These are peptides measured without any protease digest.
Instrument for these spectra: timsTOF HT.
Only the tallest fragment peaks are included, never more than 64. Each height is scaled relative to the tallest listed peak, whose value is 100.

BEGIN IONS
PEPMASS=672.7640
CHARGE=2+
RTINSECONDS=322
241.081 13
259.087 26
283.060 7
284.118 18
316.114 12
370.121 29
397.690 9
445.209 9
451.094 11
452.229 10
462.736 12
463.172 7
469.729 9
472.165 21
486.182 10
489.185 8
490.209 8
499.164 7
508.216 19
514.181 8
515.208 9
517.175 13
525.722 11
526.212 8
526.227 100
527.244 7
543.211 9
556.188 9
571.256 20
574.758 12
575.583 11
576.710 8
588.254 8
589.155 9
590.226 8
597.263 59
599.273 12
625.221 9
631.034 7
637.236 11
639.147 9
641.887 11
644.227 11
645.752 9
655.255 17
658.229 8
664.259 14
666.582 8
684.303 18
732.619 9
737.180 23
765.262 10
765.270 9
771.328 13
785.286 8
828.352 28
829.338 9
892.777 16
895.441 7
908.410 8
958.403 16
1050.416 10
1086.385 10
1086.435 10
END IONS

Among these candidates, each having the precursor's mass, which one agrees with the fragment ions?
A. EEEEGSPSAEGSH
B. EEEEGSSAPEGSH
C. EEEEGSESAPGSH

Answer: B

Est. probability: 0.99
Annotation:
mz,ion
526.227,y5
597.263,y6
684.303,y7
771.328,y8
828.352,y9
1086.435,y11
517.175,b4
508.216,y5-H2O
241.081,b2-H2O
370.121,b3-H2O
499.164,b4-H2O
556.188,b5-H2O
489.185,a4
316.114,internal-EEG